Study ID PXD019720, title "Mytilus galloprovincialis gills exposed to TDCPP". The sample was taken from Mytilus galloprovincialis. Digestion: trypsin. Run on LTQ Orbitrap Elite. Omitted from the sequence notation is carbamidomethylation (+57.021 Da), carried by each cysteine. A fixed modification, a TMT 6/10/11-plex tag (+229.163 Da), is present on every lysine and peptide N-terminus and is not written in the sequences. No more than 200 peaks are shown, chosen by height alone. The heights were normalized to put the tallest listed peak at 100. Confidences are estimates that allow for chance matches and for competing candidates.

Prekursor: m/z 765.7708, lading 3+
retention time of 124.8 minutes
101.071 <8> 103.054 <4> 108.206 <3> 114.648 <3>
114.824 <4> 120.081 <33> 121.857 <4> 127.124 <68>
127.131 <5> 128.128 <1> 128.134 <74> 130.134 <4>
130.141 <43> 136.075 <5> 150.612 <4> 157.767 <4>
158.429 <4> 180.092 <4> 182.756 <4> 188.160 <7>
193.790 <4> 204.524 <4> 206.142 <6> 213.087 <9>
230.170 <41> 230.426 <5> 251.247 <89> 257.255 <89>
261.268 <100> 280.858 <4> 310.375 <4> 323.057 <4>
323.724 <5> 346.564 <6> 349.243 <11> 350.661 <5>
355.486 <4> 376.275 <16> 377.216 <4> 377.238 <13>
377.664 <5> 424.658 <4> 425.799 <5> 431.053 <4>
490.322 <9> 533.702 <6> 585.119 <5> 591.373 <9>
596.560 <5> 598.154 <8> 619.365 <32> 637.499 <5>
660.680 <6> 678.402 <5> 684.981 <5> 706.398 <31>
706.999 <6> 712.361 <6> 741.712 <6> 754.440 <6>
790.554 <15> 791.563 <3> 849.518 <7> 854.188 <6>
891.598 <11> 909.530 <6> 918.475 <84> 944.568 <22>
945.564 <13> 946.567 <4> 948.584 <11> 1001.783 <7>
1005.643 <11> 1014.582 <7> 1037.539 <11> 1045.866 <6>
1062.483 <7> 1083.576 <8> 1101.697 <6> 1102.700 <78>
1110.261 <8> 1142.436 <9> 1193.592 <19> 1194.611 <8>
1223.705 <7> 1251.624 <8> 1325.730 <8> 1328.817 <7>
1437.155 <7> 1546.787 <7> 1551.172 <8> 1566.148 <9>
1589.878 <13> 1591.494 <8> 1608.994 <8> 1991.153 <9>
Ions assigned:
918.475,b6
1102.700,y6
128.134,tag reporter
127.124,tag reporter
130.141,tag reporter
230.170,tag ion
120.081,immonium F
619.365,b3
706.398,b4
1193.592,b8
376.275,y1
790.554,y3
377.238,b1
891.598,y4
1005.643,y5
349.243,a1
591.373,a3
490.322,b2
101.071,immonium Q
678.402,a4
127.131,tag reporter
130.134,tag reporter
791.563,y3 iso1
128.128,tag reporter
Best candidate: FLESPDFQPNTGKK - 99%
PTMs: only the fixed ones; Molecular formula: C97[13C]12H170N21[15N]3O29; Theoretical neutral mass: 2294.2879 Da; Precursor mass error: +1.2 ppm; Intensity explained: 46%; Cleavages seen: 10 of 13; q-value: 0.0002; Taxon: Mytilus galloprovincialis; Measured neutral mass: 2294.291 Da